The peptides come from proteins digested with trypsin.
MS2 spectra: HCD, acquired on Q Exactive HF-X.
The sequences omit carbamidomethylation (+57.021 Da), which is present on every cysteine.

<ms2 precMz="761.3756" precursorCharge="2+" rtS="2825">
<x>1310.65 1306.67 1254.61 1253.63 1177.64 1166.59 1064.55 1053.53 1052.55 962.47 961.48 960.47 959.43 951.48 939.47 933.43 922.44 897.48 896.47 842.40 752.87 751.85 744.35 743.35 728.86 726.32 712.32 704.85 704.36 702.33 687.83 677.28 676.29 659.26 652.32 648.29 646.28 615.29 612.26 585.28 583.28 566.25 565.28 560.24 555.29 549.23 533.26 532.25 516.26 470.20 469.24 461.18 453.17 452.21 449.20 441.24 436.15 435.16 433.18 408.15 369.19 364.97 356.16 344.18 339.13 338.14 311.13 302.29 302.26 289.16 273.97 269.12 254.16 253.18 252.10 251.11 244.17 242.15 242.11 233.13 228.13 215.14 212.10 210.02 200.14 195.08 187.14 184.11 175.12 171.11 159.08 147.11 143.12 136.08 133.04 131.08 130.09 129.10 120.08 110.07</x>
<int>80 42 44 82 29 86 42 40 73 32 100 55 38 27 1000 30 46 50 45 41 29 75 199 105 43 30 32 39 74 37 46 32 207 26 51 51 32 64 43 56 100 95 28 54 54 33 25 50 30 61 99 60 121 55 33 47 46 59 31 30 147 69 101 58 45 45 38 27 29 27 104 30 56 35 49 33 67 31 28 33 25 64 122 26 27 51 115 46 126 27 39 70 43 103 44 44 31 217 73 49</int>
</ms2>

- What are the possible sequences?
  NPGSNIPVQYYNR - very high, 99%

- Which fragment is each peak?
  m/z 175.12: y1
m/z 289.16: y2
m/z 615.29: y4
m/z 743.35: y5
m/z 939.47: y7
m/z 1052.55: y8
m/z 1166.59: y9
m/z 1253.63: y10
m/z 1310.65: y11
m/z 704.36: y12^2
m/z 212.10: b2
m/z 269.12: b3
m/z 356.16: b4
m/z 470.20: b5
m/z 583.28: b6
m/z 726.32: y5-17
m/z 922.44: y7-17
m/z 195.08: b2-17
m/z 251.11: b3-18
m/z 252.10: b3-17
m/z 338.14: b4-18
m/z 339.13: b4-17
m/z 453.17: b5-17
m/z 565.28: b6-18
m/z 566.25: b6-17
m/z 184.11: a2
m/z 555.29: a6
m/z 752.87: prec-17^2
m/z 200.14: NI-28 internal
m/z 228.13: NI internal
m/z 242.11: PGS internal
m/z 469.24: PGSNI internal
m/z 136.08: imm(Y)

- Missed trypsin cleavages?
  Count: 0.

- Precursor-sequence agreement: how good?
  Error in ppm: -0.4 (calculated m/z 761.3759).

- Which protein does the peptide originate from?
  uracil phosphoribosyltransferase (Esi_0223_0029, D7FRY1), residues 110 to 122.

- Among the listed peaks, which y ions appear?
  y1, y2, y4, y5, y7, y8, y9, y10, y11 and y12.